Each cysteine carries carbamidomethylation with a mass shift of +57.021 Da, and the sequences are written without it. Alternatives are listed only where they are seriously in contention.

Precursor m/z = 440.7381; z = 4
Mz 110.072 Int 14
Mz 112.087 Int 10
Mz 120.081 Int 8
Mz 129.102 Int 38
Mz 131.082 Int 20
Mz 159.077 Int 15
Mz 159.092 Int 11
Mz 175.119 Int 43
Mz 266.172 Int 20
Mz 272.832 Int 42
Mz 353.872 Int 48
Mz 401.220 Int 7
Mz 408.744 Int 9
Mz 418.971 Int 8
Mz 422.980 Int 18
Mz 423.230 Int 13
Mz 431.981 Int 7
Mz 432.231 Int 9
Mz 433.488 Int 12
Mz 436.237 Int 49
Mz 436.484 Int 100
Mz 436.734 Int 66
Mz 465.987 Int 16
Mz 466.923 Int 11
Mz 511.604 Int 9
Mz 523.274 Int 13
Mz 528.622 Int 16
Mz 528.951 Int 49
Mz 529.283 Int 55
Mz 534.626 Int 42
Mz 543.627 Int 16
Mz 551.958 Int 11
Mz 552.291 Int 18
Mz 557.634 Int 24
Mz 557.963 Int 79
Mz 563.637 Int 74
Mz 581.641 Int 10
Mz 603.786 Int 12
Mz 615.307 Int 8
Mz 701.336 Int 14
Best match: ASWRAEKDRESLRR (confidence 0.90)
Mods: none; Molecular formula: C73H122N28O23; Monoisotopic mass: 1758.9238 Da; Taxon: Homo sapiens; Measured neutral mass: 1758.923 Da
Ion assignments: parent-NH3++++ (436.48); y13+++ (563.64); parent-NH3++++ isotope (436.73); b13+++ (529.28); parent-H2O++++ (436.24); y8+++ (353.87); y1+ (175.12); y6+++ (272.83); y12+++ (534.63); a2+ (131.08); y4++ (266.17); y13++++ (422.98); b2+ (159.08); b6+ (701.34); y13++++ isotope (423.23); W immonium (159.09); R-NH3 immonium (112.09); y6++ (408.74); b10++ (615.31); y12++++ (401.22)

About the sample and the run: The sample was prepared from Homo sapiens. Experimental condition: strain: K562; material: cytoplasmic fraction; extract: total protein; method: nanoLC-MS/MS Q Exactive Plus, data-dependent; fraction: unfractionated. Enzyme used for proteolysis: trypsin. The fragments were produced by HCD.